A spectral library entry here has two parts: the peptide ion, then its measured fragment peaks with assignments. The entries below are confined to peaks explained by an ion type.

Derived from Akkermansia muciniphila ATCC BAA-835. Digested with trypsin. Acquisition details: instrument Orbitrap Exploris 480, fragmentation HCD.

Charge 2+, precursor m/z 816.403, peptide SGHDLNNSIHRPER
110.072 | 5.0 [H immonium]
157.109 | 3.5 [y1-H2O]
175.119 | 22.5 [y1]
282.122 | 6.2 [b3]
384.194 | 3.7 [y3-NH3]
397.148 | 9.8 [b4]
401.214 | 18.2 [y3]
510.231 | 6.8 [b5]
540.291 | 4.5 [y4-NH3]
618.334 | 76.7 [y10^2]
667.339 | 4.9 [y11-NH3^2]
675.845 | 8.7 [y11^2]
676.359 | 4.0 [y5-H2O]
677.357 | 5.6 [y5-NH3]
694.382 | 5.8 [y5]
735.867 | 5.6 [y12-NH3^2]
744.382 | 5.2 [y12^2]
807.411 | 22.2 [prec-H2O^2]
807.890 | 100.0 [prec-NH3^2]
920.423 | 3.8 [b9-H2O]
938.442 | 3.6 [b9]
1075.513 | 5.0 [b10]
1214.589 | 3.8 [b11-NH3]
1231.592 | 10.2 [b11]
1457.682 | 13.8 [b13]
Probability correct: 99%

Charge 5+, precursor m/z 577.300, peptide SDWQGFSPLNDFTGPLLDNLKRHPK
120.081 | 100.0 [F immonium]
129.102 | 9.5 [y1-H2O]
159.092 | 26.8 [W immonium]
175.071 | 6.8 [a2]
183.149 | 21.0 [int. PL-CO]
203.065 | 11.6 [b2]
211.144 | 12.1 [int. PL]
230.077 | 7.6 [int. ND]
244.166 | 19.1 [y2]
315.145 | 12.1 [int. WQ]
325.188 | 7.9 [int. PLN]
389.143 | 6.9 [b3]
440.214 | 26.6 [int. PLND]
444.270 | 37.2 [y11^3]
446.778 | 7.3 [y7^2]
463.279 | 8.4 [y12^3]
504.292 | 11.4 [y8^2]
517.201 | 8.7 [b4]
560.833 | 33.3 [y9^2]
574.226 | 23.7 [b5]
617.375 | 34.6 [y10^2]
656.897 | 6.2 [y11-H2O^2]
665.901 | 56.2 [y11^2]
685.906 | 6.3 [y12-NH3^2]
692.385 | 20.8 [y18^3]
694.412 | 84.5 [y12^2]
736.426 | 6.2 [y13-NH3^2]
744.936 | 66.8 [y13^2]
808.318 | 6.1 [b7]
818.474 | 20.3 [y14^2]
875.987 | 15.7 [y15^2]
892.546 | 7.5 [y7]
923.992 | 8.2 [y16-H2O^2]
933.007 | 32.0 [y16^2]
989.553 | 9.6 [y17^2]
1007.574 | 7.4 [y8]
Probability correct: 99%

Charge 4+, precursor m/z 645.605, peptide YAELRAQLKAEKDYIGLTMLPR
104.053 | 4.9 [M immonium]
136.076 | 67.6 [Y immonium]
207.113 | 24.7 [a2]
235.108 | 16.8 [b2]
255.144 | 7.8 [y2-NH3]
272.172 | 16.0 [y2]
385.258 | 22.5 [y3]
516.296 | 44.4 [y4]
560.629 | 7.4 [b14^3]
560.966 | 8.5 [b14^3 13C]
583.321 | 7.1 [y15^3]
617.344 | 83.5 [y5]
637.346 | 5.9 [b11^2]
641.110 | 5.9 [prec-H2O^4]
641.352 | 6.8 [prec-NH3^4]
641.604 | 6.9 [prec-NH3^4 13C]
641.860 | 7.0 [prec-NH3^4 13C2]
701.399 | 9.7 [b12^2]
730.430 | 15.1 [y6]
749.900 | 8.8 [b13-H2O^2]
750.399 | 9.1 [b13-NH3^2]
758.909 | 18.6 [b13^2]
769.446 | 6.4 [y7-H2O]
782.445 | 14.4 [y20^3]
787.449 | 100.0 [y7]
806.125 | 14.9 [y21^3]
832.428 | 8.7 [b7]
840.441 | 21.1 [b14^2]
896.989 | 11.3 [b15^2]
900.528 | 11.1 [y8]
917.517 | 5.3 [a8]
925.495 | 16.3 [b16^2]
945.521 | 12.9 [b8]
982.038 | 8.8 [b17^2]
1032.558 | 4.6 [b18^2]
1063.596 | 5.3 [y9]
1073.606 | 5.4 [b9]
Probability correct: 99%